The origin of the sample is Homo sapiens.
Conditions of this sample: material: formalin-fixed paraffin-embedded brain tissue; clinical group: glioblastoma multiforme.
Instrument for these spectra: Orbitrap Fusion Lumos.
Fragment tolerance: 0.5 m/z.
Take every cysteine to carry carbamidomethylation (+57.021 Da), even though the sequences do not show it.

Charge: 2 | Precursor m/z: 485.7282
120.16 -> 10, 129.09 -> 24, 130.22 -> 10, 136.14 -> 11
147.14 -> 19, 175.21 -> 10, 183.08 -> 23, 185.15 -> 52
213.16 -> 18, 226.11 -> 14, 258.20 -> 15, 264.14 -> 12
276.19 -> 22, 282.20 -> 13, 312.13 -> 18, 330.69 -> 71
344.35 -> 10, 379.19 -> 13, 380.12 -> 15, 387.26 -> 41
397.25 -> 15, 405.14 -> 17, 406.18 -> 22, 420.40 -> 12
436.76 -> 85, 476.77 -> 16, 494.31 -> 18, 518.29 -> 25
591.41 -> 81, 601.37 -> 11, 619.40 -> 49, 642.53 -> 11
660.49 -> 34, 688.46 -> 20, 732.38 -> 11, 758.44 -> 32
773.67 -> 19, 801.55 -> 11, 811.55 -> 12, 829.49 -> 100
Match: AS[Phospho]LTLEEK
Assignment confidence: 99%
Mods: phosphorylation on S2
Precursor error: -0.2 ppm
Share of listed intensity explained: 30%
Bonds covered: 6 of 7
Source protein: SCY1-like protein 2 (SCYL2, Q6P3W7)
Protein positions: 676-683
Organism: Homo sapiens
Residues the ladder does not order: A1-S2
Peak identities: 436.76 -> prec-H3PO4^2, 619.40 -> y5, 518.29 -> y4, 129.09 -> y1-H2O, 276.19 -> y2, 147.14 -> y1, 405.14 -> y3, 476.77 -> prec-H2O^2, 258.20 -> y2-H2O, 732.38 -> y6, 601.37 -> y5-H2O, 801.55 -> y7-H3PO4